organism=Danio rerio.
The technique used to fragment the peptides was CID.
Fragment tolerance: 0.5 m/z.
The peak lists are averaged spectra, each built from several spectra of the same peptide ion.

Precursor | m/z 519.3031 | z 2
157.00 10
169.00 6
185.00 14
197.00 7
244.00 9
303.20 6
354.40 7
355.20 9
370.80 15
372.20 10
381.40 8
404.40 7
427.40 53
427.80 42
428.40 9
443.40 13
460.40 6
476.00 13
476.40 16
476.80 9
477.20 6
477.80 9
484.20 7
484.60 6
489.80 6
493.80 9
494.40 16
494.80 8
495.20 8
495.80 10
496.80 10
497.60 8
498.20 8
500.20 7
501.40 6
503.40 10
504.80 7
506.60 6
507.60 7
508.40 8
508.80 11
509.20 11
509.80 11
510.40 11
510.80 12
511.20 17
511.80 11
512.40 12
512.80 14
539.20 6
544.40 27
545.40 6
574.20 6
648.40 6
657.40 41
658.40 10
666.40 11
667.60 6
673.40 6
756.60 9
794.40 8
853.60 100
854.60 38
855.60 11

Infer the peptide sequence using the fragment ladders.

Precursor m/z = 519.3031, charge = 2+, neutral mass = 1036.592 Da.

y series, read from the C-terminus, starting from water plus a proton (19.018):
y2 244.00: +224.98 = a gap consistent with K/Q + P
y3 372.20: +128.20 = K/Q
y4 443.40: +71.20 = A
y5 544.40: +101.00 = T
y6 657.40: +113.00 = L/I
y7 756.60: +99.20 = V
y8 853.60: +97.00 = P
Whole peptide (MH+) minus the last y ion: 184.00 = a gap consistent with A + L/I, or P + S

b ions: N-terminus first, starting mass one proton (1.007):
b2 185.00: +183.99 = a gap consistent with A + L/I, or P + S
b4 381.40: +196.40 = a gap consistent with P + V
b5 494.40: +113.00 = L/I
b7 666.40: +172.00 = a gap consistent with A + T, or D + G
b8 794.40: +128.00 = K/Q
Going from the last b ion to the whole peptide (MH+ minus water): 225.19 = a gap consistent with K/Q + P

So far the sequence reads <gap 183.99>PVLTA(K/Q)<gap 224.98>, with masses in place of the unread parts. Read L as L or I.

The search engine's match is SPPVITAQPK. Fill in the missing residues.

183.99 Da is SP, whose residues add up to 184.085.
224.98 Da is PK, whose residues add up to 225.148.
Its calculated mass is 1036.592 Da, and the precursor gives 1036.592.

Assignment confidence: 99%
Fragment matches: 185.00 (b2), 244.00 (y2), 354.40 (y3-H2O), 355.20 (y3-NH3), 372.20 (y3), 381.40 (b4), 427.40 (y8(2+)), 443.40 (y4), 476.00 (y9(2+)), 476.40 (b5-H2O), 494.40 (b5), 544.40 (y5), 545.40 (y5 iso1), 648.40 (b7-H2O), 657.40 (y6), 658.40 (y6 iso1), 666.40 (b7), 756.60 (y7), 794.40 (b8), 853.60 (y8), 854.60 (y8 iso1)